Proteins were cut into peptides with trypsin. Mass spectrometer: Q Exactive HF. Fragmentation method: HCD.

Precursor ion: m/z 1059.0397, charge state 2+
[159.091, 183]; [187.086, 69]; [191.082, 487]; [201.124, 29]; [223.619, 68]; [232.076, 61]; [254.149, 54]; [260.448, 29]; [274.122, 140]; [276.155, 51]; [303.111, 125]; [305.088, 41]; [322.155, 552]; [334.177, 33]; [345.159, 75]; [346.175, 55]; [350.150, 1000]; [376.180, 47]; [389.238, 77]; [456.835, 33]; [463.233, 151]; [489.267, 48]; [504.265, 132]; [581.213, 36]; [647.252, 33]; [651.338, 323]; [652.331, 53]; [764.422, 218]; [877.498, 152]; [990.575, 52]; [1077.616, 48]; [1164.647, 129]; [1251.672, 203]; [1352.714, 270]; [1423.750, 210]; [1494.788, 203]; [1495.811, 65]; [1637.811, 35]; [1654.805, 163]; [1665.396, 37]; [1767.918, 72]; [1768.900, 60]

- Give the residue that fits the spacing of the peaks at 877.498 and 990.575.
  The step is 113.077; leucine or isoleucine (L/I) has residue mass 113.084 and matches it.

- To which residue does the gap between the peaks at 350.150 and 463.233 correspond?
  Measured gap 113.083 versus residue mass 113.084: a match to leucine or isoleucine (L/I).

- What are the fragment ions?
  159.09 is imm W; 201.12 is internal SI; 232.08 is internal C[+57.0215]A; 274.12 is internal LC[+57.0215]; 276.16 is y2+; 303.11 is internal C[+57.0215]AA; 322.16 is a2+; 345.16 is internal LC[+57.0215]A; 350.15 is b2+; 389.24 is y3+; 463.23 is b3+; 489.27 is internal IIFD; 504.27 is y4+; 651.34 is y5+; 764.42 is y6+; 877.50 is y7+; 990.58 is y8+; 1077.62 is y9+; 1164.65 is y10+; 1251.67 is y11+; 1352.71 is y12+; 1423.75 is y13+; 1494.79 is y14+; 1637.81 is y15-NH3+; 1654.81 is y15+; 1767.92 is y16+

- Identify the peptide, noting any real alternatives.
  YWLC[+57.0215]AATSSSIIIFDLEK (prob. 0.99)

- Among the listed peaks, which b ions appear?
  b2 and b3.

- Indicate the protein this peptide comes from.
  Guanine nucleotide-binding protein subunit beta-like protein (SMACR_07639, A0A8S9A073), residues 246 to 263.

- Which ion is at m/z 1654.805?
  The signal at m/z 1654.805 is annotated y15+: the last 15 residues (CAATSSSIIIFDLEK), charge 1+.

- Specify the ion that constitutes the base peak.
  Peak at m/z 350.150, assigned b2+: the first 2 residues (YW), charge 1+.